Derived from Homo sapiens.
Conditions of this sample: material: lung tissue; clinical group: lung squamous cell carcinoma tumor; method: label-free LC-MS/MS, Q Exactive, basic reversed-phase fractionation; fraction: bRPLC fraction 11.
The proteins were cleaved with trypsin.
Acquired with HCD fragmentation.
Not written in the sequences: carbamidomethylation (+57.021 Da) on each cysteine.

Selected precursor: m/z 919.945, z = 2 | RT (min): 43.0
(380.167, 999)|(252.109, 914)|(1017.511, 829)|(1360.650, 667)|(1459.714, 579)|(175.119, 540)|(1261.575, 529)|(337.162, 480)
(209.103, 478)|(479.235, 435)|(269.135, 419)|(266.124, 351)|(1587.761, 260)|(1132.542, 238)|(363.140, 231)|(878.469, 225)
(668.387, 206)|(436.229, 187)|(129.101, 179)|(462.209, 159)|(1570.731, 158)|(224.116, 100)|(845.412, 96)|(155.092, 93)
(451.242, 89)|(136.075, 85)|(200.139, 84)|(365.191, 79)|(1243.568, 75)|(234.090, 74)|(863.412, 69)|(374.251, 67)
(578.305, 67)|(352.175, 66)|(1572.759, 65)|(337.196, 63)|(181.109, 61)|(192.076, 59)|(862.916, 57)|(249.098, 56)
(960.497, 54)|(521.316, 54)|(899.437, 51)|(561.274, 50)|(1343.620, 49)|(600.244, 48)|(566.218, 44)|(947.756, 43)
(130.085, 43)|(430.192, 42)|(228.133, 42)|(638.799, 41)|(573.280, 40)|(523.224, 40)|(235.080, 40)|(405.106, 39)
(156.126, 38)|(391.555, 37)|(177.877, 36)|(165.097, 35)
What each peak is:
- 175.119: y1 +R
- 374.251: y3 +AK
- 521.316: y4 +F
- 668.387: y5 +F
- 960.497: y7 +YE
- 1017.511: y8 +G
- 1132.542: y9 +D
- 1261.575: y10 +E
- 1360.650: y11 +V
- 1459.714: y12 +V
- 1587.761: y13 +Q
- 862.916: y14^2 +H
- 252.109: b2 +[Carbamyl]-AH
- 380.167: b3 +Q
- 479.235: b4 +V
- 578.305: b5 +V
- 1243.568: y10-H2O
- 1343.620: y11-NH3
- 1570.731: y13-NH3
- 363.140: b3-NH3
- 462.209: b4-NH3
- 561.274: b5-NH3
- 224.116: a2
- 352.175: a3
- 451.242: a4
- 200.139: internal AK
- 228.133: internal QV
- 266.124: internal HQ
- 365.191: internal HQV
- 136.075: immonium Y
- 863.412: y14^2 13C
First choice: [Carbamyl]-AHQVVEDGYEFFAKR [0.99]
Elemental formula: C83H119N23O25 | Calculated mass: 1837.8747 Da | Backbone bonds with an ion: 12 of 14 | Order not shown by the fragments: Y9-E10, A13-K14